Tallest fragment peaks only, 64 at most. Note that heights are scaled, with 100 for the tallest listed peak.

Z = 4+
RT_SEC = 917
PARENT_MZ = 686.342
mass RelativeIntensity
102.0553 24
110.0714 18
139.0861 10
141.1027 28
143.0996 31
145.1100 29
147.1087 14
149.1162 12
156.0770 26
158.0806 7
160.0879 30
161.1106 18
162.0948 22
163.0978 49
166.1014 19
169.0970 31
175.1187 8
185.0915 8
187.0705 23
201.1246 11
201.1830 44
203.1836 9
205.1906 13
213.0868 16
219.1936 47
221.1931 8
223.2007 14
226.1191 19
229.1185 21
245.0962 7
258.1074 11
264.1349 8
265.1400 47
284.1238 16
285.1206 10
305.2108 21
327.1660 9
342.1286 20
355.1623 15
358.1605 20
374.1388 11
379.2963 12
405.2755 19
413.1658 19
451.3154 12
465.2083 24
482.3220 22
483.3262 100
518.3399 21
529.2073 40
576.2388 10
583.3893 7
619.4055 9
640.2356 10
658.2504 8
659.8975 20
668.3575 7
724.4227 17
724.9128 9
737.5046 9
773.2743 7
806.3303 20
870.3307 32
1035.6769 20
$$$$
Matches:
#1 [+304.2054]-K[+304.2054]VAQPADEPAGEAPDEPM[+15.9949]EH [confident]
Formula: C103[13C]14H184N30[15N]2O41S
Monoisotopic mass: 2741.3428 Da
Bond coverage: 10 of 19
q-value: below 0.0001
From protein: Proteasome subunit alpha type (A0A3Q1EZV2)
Species: Acanthochromis polyacanthus
Precursor neutral mass: 2741.339 Da
Peaks accounted for: y4 (529.2073) | y7 (870.3307) | y1 (156.0770) | E immonium (102.0553) | y4-CH4SO (465.2083) | whole tag (305.2108) | b4++ (518.3399) | b7++ (659.8975) | b4 (1035.6769) | y7-CH4SO (806.3303) | H immonium (110.0714) | b8++ (724.4227) | y2 (285.1206) | y5-H2O (640.2356) | b1 (737.5046) | y5 (658.2504) | y6 (773.2743)

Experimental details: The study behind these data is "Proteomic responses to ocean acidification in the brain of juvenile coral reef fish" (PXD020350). Species: Acanthochromis polyacanthus. Sample conditions: material: whole brain; time: juvenile, 5 weeks old; extract: protein, tryptic peptides, SCX fractionated; mixed channels: control and elevated CO2 (short-term, long-term, inter-generational) for sensitive and tolerant parental phenotypes. Cleaved with trypsin. The mass spectrometer used for acquisition was Q Exactive HF.